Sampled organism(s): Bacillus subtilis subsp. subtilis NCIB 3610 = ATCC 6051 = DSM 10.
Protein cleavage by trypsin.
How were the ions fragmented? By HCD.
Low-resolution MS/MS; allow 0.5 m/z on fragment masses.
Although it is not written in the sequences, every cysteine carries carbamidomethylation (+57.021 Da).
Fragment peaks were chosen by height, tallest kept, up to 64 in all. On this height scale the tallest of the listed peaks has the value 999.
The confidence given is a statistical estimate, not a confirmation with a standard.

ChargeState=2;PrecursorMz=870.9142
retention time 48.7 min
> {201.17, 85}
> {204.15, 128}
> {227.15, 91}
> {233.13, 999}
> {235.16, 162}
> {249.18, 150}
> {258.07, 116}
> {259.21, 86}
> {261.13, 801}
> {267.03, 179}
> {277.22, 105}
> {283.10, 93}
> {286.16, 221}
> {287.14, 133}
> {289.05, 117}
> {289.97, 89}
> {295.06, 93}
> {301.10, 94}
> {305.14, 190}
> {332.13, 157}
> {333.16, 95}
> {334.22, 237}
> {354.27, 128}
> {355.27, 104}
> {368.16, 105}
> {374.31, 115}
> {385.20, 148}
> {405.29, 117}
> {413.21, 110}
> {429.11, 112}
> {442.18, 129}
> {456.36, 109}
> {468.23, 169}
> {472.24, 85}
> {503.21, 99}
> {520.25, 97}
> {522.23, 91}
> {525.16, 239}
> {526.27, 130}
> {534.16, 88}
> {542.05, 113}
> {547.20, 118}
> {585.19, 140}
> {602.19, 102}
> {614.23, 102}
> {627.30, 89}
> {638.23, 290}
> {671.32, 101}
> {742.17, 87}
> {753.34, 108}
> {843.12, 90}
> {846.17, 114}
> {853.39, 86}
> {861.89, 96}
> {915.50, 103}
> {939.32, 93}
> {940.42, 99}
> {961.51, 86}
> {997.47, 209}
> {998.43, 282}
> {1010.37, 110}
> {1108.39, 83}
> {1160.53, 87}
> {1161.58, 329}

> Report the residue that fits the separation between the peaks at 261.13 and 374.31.
Peak-to-peak difference 113.18; matches leucine or isoleucine (L/I), residue mass 113.08.

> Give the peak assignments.
y2 +GK at 204.15 | y3 +T at 305.14 | y4 +Y at 468.23 | y5 +G at 525.16 | y6 +L at 638.23 | y7 +D at 753.34 | y8 +W at 939.32 | y9 +A at 1010.37 | b2 +PY at 261.13 | b3 +I at 374.31 | b4-18 at 413.21 | a2 at 233.13 | parent-18^2 at 861.89

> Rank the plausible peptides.
PYIGANDAWDLGYTGK (confidence 99%)

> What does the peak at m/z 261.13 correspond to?
Ion b2 is the peak at m/z 261.13: the first 2 residues (PY), charge 1+.